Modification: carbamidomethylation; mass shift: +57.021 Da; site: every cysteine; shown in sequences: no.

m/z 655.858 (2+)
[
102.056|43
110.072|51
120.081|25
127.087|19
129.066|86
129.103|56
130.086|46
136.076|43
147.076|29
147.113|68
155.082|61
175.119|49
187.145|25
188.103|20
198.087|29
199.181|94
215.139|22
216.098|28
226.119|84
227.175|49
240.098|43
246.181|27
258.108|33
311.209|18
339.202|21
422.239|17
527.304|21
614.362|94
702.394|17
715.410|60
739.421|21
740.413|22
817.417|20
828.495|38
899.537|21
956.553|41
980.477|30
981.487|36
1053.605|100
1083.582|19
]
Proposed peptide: EQPGALTPQTLR, probability 0.99
Modified residues: none
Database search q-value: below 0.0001
From protein: Alpha/beta hydrolase family protein (L490_4067, A0ABR4RI36)
Observed mass: 1309.701 Da
Stretches of unproven order: E1-Q2, P8-L11
Annotated peaks:
ion	m/z
a1	102.06
y1	175.12
PGA internal	226.12
b2-H2O	240.10
b2	258.11
PGAL internal	339.20
y10^2	527.30
y5	614.36
y6	715.41
y7	828.50
y8	899.54
y9	956.55
y10	1053.61

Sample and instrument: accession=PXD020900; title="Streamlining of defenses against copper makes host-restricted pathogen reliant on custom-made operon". The material is from Bordetella bronchiseptica. Sample conditions: material: cells; medium: Stainer-Scholte medium. The proteins were cleaved with trypsin. Acquisition instrument: Q Exactive.